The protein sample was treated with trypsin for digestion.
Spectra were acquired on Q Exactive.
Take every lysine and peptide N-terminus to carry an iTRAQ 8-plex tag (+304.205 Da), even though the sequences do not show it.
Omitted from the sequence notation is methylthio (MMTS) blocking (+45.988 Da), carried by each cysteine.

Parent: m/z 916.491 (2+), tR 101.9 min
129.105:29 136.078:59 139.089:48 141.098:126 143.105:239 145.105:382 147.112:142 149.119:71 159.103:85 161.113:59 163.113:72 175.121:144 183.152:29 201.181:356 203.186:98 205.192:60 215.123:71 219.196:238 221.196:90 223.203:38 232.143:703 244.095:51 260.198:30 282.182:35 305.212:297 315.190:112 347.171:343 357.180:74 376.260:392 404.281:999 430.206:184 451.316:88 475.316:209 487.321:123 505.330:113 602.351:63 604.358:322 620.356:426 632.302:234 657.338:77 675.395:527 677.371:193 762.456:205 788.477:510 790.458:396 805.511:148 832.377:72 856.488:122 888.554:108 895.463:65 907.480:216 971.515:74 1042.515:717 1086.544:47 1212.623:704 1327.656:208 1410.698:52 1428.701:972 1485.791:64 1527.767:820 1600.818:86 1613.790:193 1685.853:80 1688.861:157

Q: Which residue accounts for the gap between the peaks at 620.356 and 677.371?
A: Here the gap is 57.015, a match for glycine (G) with its residue mass of 57.021.

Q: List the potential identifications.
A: VTDGLPLAEGLDDGR - 99%

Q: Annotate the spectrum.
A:
404.281  b1
1428.701  y14
1042.515  y10
1212.623  y12
232.143  y2
620.356  b3
790.458  b5
347.171  y3
305.212  cleaved tag
632.302  y6
907.480  precursor-H2O(2+)
1327.656  y13
677.371  b4
175.121  y1
487.321  b2-H2O
505.330  b2
1600.818  b13
832.377  y8
1485.791  b12
602.351  b3-H2O
1410.698  y14-H2O
282.182  int. PLA